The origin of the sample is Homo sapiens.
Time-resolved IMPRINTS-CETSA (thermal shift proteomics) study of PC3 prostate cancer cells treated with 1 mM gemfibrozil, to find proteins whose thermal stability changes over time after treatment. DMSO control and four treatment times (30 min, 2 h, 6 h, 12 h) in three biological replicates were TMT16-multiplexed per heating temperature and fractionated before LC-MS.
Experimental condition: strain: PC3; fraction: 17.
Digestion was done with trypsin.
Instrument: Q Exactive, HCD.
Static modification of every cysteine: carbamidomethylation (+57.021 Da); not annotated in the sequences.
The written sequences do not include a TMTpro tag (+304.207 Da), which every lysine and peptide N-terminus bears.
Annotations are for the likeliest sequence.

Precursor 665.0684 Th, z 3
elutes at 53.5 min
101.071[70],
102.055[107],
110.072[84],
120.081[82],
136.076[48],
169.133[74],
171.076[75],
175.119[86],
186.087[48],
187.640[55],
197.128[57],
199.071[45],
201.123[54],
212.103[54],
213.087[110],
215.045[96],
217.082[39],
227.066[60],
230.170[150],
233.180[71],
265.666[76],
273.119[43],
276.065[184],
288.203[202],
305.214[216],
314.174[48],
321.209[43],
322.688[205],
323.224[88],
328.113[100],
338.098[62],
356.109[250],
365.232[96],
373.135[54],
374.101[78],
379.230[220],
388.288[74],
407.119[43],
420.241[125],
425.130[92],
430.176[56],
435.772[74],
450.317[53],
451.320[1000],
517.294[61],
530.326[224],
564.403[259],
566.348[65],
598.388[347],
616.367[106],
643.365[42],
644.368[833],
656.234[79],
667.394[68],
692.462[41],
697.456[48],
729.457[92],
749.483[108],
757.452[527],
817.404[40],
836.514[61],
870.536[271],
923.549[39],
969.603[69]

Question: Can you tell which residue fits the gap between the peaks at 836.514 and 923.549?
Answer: Delta = 87.035; match: serine (S) (residue mass 87.032).

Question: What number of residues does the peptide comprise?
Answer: Peptide length = 13 residues.

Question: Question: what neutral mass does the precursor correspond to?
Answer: From (m/z − 1.00728) × 3 we get 1992.183 Da.

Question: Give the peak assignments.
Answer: 451.320 -> y1 | 564.403 -> y2 | 692.462 -> y3 | 749.483 -> y4 | 836.514 -> y5 | 923.549 -> y6 | 530.326 -> b2 | 644.368 -> b3 | 757.452 -> b4 | 870.536 -> b5 | 969.603 -> b6 | 729.457 -> a4 | 186.087 -> GQ internal | 201.123 -> VT internal | 273.119 -> SGQ internal | 101.071 -> immonium Q | 305.214 -> tag ion

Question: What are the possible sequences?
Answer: PQNILVTSSGQIK (firm)

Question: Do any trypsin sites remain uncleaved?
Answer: No missed cleavages.

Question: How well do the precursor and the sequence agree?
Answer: By calculation the m/z is 665.0694, which means an error of -1.6 ppm.

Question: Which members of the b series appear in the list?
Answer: b2, b3, b4, b5 and b6.

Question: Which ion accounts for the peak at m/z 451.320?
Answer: m/z 451.320 is labelled y1, which refers to the last residue (K), charge 1+.